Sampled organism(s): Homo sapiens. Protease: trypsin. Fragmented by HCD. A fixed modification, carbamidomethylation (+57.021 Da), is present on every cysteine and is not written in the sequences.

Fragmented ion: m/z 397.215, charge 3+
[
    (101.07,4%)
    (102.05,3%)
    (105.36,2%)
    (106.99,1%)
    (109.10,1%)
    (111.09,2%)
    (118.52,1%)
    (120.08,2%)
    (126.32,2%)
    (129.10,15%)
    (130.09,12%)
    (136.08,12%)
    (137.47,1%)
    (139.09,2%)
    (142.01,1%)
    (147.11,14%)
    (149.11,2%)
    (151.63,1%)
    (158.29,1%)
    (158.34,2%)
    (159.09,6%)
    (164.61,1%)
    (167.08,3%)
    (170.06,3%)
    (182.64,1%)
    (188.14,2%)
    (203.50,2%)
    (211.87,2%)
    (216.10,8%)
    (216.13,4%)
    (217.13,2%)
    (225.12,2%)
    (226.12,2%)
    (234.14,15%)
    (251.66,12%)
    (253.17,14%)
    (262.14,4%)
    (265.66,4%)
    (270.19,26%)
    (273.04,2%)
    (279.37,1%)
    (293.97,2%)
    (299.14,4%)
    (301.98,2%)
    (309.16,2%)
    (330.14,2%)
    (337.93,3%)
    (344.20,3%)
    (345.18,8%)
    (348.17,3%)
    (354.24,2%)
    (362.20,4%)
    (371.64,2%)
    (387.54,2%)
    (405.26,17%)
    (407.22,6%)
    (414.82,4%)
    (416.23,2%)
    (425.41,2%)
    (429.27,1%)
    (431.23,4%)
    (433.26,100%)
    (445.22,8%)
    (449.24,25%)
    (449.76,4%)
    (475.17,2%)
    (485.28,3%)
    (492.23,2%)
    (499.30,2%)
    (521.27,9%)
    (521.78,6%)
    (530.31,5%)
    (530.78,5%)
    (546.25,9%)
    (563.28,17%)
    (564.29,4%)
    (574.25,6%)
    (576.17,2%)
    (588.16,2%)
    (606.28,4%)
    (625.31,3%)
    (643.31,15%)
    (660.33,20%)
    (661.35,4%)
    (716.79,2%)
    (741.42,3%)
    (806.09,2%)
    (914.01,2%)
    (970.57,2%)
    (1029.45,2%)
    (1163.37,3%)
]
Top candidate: LRYPPNSQSK (0.99)
Calculated monoisotopic mass: 1188.6251 Da | Share of listed intensity explained: 68% | Bonds covered: 8 of 9 | Species: Homo sapiens
Peak labels: 101.07 imm. Q | 129.10 y1-H2O | 130.09 y1-NH3 | 136.08 imm. Y | 147.11 y1 | 216.10 internal-SQ | 216.13 y2-H2O | 217.13 b3²⁺ | 225.12 y4²⁺ | 234.14 y2 | 253.17 b2-NH3 | 265.66 b4²⁺ | 270.19 b2 | 299.14 internal-PNS | 330.14 internal-NSQ | 344.20 y3-H2O | 345.18 y3-NH3 | 362.20 y3 | 405.26 a3 | 416.23 b3-NH3 | 431.23 y4-H2O | 433.26 b3 | 449.24 y4 | 530.31 b4 | 546.25 y5-NH3 | 563.28 y5 | 643.31 y6-NH3 | 660.33 y6